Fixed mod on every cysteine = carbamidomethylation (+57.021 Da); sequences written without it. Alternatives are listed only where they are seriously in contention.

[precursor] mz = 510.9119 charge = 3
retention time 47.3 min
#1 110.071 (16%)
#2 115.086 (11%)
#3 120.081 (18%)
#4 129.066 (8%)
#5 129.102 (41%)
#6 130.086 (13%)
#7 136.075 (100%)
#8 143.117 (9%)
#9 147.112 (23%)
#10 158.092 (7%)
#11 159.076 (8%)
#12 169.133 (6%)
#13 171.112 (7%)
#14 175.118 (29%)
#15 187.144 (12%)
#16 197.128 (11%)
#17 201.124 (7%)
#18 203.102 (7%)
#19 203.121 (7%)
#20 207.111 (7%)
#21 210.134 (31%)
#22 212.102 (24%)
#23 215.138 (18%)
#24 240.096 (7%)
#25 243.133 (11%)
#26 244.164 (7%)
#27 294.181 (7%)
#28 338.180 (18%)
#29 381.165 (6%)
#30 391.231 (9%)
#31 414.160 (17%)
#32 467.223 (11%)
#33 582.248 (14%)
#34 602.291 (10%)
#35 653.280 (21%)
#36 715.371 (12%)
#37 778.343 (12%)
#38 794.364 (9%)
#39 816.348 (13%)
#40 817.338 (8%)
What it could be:
  AGKDVMLYADEYR [confident]
Modifications: none; Monoisotopic mass: 1529.7184 Da; Error: -3.0 ppm; Matched intensity: 43%; Bond coverage: 8 of 12; Organism: Nitrospira moscoviensis; Observed mass: 1529.714 Da
Ion assignments: y1 = 175.118 | y2 = 338.180 | y3 = 467.223 | y4 = 582.248 | y5 = 653.280 | y6 = 816.348 | b2 = 129.066 | b6 = 602.291 | b7 = 715.371 | y1-NH3 = 158.092 | b3-H2O++ = 120.081 | immonium Y = 136.075

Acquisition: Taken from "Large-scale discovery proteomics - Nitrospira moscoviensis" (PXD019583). Organism(s): Nitrospira moscoviensis. Recorded for this sample: run type: fraction series; strain: M-1; genome: NZ_CP011801.1; material: cells; medium: NOB mineral salts medium with nitrite; setting: membrane bioreactor, steady state; extract: soluble protein fraction, high pH reversed-phase fractionated; fraction: high pH fraction 3. Cleaved with trypsin. Measured on Q Exactive.